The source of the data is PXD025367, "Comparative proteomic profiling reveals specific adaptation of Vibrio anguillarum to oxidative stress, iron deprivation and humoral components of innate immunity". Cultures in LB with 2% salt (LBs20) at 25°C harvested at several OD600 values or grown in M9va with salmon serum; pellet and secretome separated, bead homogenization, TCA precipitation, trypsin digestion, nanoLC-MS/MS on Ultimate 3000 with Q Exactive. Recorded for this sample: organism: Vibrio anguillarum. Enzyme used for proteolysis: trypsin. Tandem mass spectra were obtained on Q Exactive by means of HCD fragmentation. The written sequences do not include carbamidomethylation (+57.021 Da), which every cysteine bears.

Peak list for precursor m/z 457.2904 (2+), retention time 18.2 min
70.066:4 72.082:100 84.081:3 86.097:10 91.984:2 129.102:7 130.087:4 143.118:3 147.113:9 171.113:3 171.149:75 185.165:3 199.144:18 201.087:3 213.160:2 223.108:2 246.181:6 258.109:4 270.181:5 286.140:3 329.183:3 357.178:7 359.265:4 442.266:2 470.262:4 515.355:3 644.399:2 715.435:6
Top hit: VVAEGVLVK
Conf.: 0.99
Other possibilities: n/a
Modifications: none
Matched intensity: 94%
Backbone bonds with an ion: 6 of 8
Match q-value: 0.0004
Measured neutral mass: 912.566 Da
Stretches of unproven order: G5-V6
Assigned peaks:
* 72.08 = imm. V
* 84.08 = imm. K-NH3
* 86.10 = imm. L/I
* 129.10 = y1-H2O
* 130.09 = y1-NH3
* 143.12 = internal VA-CO
* 147.11 = y1
* 171.11 = internal VA
* 171.15 = a2
* 185.17 = internal VL-CO
* 199.14 = b2
* 201.09 = internal AE
* 213.16 = internal VL
* 246.18 = y2
* 258.11 = internal AEG
* 270.18 = b3
* 286.14 = internal EGV
* 357.18 = internal VAEG
* 359.27 = y3
* 515.36 = y5
* 644.40 = y6
* 715.44 = y7